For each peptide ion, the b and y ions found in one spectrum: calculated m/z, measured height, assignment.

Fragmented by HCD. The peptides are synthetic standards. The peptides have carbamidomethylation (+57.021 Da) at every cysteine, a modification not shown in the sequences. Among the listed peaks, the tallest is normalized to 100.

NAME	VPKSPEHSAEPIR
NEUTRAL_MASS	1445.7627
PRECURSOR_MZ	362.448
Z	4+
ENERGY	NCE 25
(175.12, 12) <y1>;(193.13, 16) <y3++>;(197.13, 2) <b2>;(288.15, 1) <b8+++>
(288.20, 11) <y2>;(345.85, 1) <y9+++>;(354.85, 2) <b10+++>;(385.26, 53) <y3>
(388.21, 3) <b7++>;(405.22, 8) <y7++>;(417.55, 3) <y11+++>;(431.72, 5) <b8++>
(449.91, 100) <y12+++>;(467.24, 8) <b9++>;(469.74, 2) <y8++>;(514.30, 7) <y4>
(518.26, 11) <y9++>;(531.76, 6) <b10++>;(561.78, 41) <y10++>;(580.29, 1) <b11++>
(585.34, 9) <y5>;(625.83, 16) <y11++>;(672.37, 13) <y6>;(809.43, 2) <y7>
$$$$

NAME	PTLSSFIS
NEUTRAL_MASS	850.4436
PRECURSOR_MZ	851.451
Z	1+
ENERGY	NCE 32
(199.11, 100) <b2>;(312.19, 59) <b3>;(399.22, 98) <b4>;(486.26, 56) <b5>
(633.32, 97) <b6>;(746.41, 28) <b7>
$$$$

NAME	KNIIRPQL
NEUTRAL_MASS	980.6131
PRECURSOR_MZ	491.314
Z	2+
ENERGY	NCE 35
(132.10, 3) <y1>;(243.15, 10) <b2>;(260.16, 2) <y2>;(356.23, 8) <b3>
(357.21, 22) <y3>;(370.24, 1) <y6++>;(425.77, 3) <b7++>;(469.31, 3) <b4>
(513.31, 22) <y4>;(625.41, 4) <b5>;(626.40, 52) <y5>;(739.48, 52) <y6>
(853.53, 100) <y7>
$$$$

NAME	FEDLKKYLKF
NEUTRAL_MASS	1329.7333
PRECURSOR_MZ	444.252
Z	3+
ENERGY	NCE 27
(166.09, 21) <y1>;(277.12, 18) <b2>;(294.18, 13) <y2>;(349.72, 5) <y5++>
(381.21, 1) <b6++>;(392.15, 16) <b3>;(407.27, 4) <y3>;(413.76, 6) <y6++>
(470.30, 30) <y7++>;(527.82, 65) <y8++>;(570.33, 9) <y4>;(583.33, 43) <b9++>
(592.34, 100) <y9++>;(698.42, 9) <y5>;(826.52, 4) <y6>;(1037.57, 2) <b8>
$$$$

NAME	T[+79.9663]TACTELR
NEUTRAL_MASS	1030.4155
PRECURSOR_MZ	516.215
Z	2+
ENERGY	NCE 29
(175.12, 13) <y1>;(288.20, 18) <y2>;(339.67, 8) <y5++>;(375.18, 6) <y6++>
(417.25, 6) <y3>;(425.71, 5) <y7++>;(518.29, 32) <y4>;(678.32, 100) <y5>
(749.36, 49) <y6>;(850.41, 53) <y7>
$$$$

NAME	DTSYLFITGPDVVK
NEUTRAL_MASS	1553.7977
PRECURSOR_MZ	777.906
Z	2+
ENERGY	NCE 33
(147.11, 28) <y1>;(217.08, 23) <b2>;(246.18, 43) <y2>;(304.11, 19) <b3>
(345.25, 15) <y3>;(460.28, 2) <y4>;(467.18, 20) <b4>;(488.28, 2) <y9++>
(580.26, 21) <b5>;(614.35, 86) <y6>;(715.40, 100) <y7>;(727.33, 11) <b6>
(828.48, 60) <y8>;(840.41, 3) <b7>;(941.46, 2) <b8>;(975.55, 93) <y9>
(1088.64, 37) <y10>;(1251.70, 6) <y11>;(1338.73, 5) <y12>
$$$$

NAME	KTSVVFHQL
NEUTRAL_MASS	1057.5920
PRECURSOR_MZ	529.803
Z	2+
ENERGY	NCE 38
(132.10, 13) <y1>;(230.15, 13) <b2>;(260.16, 27) <y2>;(317.18, 2) <b3>
(397.22, 100) <y3>;(400.23, 11) <b7++>;(415.23, 2) <y7++>;(416.25, 4) <b4>
(464.26, 4) <b8++>;(515.32, 7) <b5>;(544.29, 27) <y4>;(643.36, 24) <y5>
(662.39, 16) <b6>;(742.42, 4) <y6>;(799.45, 20) <b7>;(829.46, 11) <y7>
(930.50, 9) <y8>
$$$$

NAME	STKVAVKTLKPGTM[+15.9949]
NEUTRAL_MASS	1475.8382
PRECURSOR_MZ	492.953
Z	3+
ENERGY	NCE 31
(166.05, 35) <y1>;(189.09, 23) <b2>;(267.10, 7) <y2>;(317.18, 9) <b3>
(324.12, 1) <y3>;(331.68, 2) <y6++>;(357.73, 5) <b7++>;(382.20, 9) <y7++>
(408.25, 15) <b8++>;(416.25, 22) <b4>;(421.18, 100) <y4>;(446.25, 19) <y8++>
(464.79, 2) <b9++>;(487.29, 98) <b5>;(495.79, 3) <y9++>;(528.84, 7) <b10++>
(549.27, 42) <y5>;(580.84, 29) <y11++>;(586.36, 43) <b6>;(605.88, 2) <b12++>
(644.89, 45) <y12++>;(656.40, 8) <b13++>;(662.35, 37) <y6>;(695.41, 6) <y13++>
(714.45, 12) <b7>;(763.40, 49) <y7>;(815.50, 1) <b8>;(891.50, 8) <y8>
(928.58, 1) <b9>;(1061.60, 1) <y10>
$$$$